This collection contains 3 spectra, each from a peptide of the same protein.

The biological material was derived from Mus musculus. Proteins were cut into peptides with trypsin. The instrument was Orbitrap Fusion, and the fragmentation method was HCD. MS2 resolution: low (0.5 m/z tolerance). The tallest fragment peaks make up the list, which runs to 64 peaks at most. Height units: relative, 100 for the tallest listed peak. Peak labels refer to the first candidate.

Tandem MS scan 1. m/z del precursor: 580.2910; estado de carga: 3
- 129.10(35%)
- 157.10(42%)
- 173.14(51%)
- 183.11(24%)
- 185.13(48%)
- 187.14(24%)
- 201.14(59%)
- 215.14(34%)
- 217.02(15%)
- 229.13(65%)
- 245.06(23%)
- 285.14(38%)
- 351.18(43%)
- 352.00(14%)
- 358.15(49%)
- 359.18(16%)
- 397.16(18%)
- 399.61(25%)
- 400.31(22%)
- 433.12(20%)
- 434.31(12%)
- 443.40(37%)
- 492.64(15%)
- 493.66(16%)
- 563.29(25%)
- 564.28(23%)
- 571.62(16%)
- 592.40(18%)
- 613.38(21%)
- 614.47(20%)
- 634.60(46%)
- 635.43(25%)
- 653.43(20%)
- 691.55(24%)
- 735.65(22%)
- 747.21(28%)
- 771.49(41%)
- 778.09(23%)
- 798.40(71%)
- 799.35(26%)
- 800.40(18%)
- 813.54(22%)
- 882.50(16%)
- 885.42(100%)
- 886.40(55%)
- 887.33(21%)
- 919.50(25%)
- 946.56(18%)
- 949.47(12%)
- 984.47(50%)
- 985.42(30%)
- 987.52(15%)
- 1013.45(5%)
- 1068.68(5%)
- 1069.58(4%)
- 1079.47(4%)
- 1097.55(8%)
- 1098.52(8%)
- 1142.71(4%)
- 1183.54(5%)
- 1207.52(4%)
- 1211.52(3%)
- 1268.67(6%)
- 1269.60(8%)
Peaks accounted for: 885.42 -> y8; 798.40 -> y7; 229.13 -> b2; 201.14 -> a2; 886.40 -> y8 M+1; 984.47 -> y9; 358.15 -> b3; 634.60 -> y12²⁺; 351.18 -> y6²⁺; 157.10 -> y1-H2O; 443.40 -> y8²⁺; 985.42 -> y9 M+1; 799.35 -> y7 M+1; 399.61 -> y7²⁺; 691.55 -> y13²⁺; 245.06 -> y2-NH3; 564.28 -> y5; 813.54 -> y15²⁺; 433.12 -> y4; 359.18 -> b3 M+1; 217.02 -> y4²⁺; 492.64 -> y9²⁺; 1097.55 -> y10; 1268.67 -> y12; 1079.47 -> y10-H2O; 1211.52 -> y11
Possible peptides: {"IDELGNLVSPHMNGSR": 0.99}

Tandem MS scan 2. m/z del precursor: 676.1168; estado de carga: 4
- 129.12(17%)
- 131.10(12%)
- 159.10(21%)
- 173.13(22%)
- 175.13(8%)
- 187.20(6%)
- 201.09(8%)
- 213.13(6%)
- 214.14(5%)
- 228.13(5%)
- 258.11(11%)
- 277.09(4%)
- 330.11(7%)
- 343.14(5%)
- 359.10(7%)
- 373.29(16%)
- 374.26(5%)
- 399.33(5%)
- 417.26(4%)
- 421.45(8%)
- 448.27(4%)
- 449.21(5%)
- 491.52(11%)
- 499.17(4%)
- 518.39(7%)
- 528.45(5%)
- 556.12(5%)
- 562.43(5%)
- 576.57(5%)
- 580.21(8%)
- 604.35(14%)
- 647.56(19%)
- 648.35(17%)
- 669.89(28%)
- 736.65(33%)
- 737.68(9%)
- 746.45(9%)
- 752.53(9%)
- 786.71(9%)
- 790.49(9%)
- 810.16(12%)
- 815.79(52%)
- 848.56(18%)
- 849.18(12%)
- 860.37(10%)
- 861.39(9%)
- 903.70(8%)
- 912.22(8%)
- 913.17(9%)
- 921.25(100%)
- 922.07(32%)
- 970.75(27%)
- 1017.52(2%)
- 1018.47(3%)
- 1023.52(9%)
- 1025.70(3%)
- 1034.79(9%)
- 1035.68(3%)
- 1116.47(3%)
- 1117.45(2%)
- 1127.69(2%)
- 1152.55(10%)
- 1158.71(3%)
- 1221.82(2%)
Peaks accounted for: 921.25 -> y16²⁺; 815.79 -> y22³⁺; 736.65 -> y12²⁺; 970.75 -> y17²⁺; 173.13 -> b4²⁺; 159.10 -> b2; 647.56 -> y17³⁺; 848.56 -> y23³⁺; 131.10 -> a2; 491.52 -> y12³⁺; 258.11 -> b3; 786.71 -> y21³⁺; 1034.79 -> y18²⁺; 912.22 -> y16-H2O²⁺; 580.21 -> y9²⁺; 175.13 -> y1; 399.33 -> y6²⁺; 448.27 -> b5; 1025.70 -> y18-H2O²⁺; 1116.47 -> b12; 1158.71 -> y9; 1127.69 -> y20²⁺; 1117.45 -> b12 M+1
Possible peptides: {"SAVSCSVKVPASNPTDITFLKPQRR": 0.99}

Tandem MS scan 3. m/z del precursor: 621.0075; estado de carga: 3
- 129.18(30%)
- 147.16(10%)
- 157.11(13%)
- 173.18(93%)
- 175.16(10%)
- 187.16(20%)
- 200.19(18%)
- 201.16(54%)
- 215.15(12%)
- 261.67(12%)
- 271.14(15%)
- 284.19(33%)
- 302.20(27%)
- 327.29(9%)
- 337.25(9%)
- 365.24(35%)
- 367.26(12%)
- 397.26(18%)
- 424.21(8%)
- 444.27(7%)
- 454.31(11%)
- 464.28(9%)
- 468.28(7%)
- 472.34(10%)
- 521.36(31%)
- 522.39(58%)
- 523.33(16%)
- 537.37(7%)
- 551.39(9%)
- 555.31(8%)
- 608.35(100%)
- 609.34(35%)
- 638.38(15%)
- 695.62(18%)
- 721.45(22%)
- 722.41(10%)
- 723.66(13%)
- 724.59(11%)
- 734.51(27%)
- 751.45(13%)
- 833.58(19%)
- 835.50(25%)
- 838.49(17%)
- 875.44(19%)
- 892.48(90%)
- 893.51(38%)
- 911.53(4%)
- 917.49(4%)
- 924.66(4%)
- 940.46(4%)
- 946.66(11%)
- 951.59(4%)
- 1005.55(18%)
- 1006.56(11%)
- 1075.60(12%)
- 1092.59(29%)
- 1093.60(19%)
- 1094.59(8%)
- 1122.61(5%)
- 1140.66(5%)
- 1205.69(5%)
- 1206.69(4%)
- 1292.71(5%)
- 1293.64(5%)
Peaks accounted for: 608.35 -> y6; 173.18 -> a2; 892.48 -> y9; 201.16 -> b2; 893.51 -> y9 M+1; 365.24 -> y3; 609.34 -> y6 M+1; 284.19 -> b3-H2O; 521.36 -> y5; 129.18 -> y1-H2O; 1092.59 -> y11; 302.20 -> b3; 835.50 -> y8; 721.45 -> y7; 875.44 -> y9-NH3; 1093.60 -> y11 M+1; 397.26 -> b4-H2O; 1005.55 -> y10; 695.62 -> y14²⁺; 838.49 -> b9-H2O; 751.45 -> b8-H2O; 1075.60 -> y11-NH3; 1006.56 -> y10 M+1; 454.31 -> b5-H2O; 722.41 -> y7 M+1; 147.16 -> y1; 472.34 -> b5; 551.39 -> b6-H2O; 464.28 -> y4; 444.27 -> a5; 1205.69 -> y12; 1140.66 -> b12; 1122.61 -> b12-H2O; 1292.71 -> y13; 951.59 -> b10-H2O; 1206.69 -> y12 M+1
Possible peptides: {"SLTLGPSLSLGNISGVSMK": 0.99}

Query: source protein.
Protein cordon-bleu (Cobl, Q5NBX1).

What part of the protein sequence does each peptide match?
SLTLGPSLSLGNISGVSMK (301-319), IDELGNLVSPHMNGSR (808-823), SAVSCSVKVPASNPTDITFLKPQRR (915-939).

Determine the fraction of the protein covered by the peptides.
Sequence coverage is 4% (60 of 1337 residues).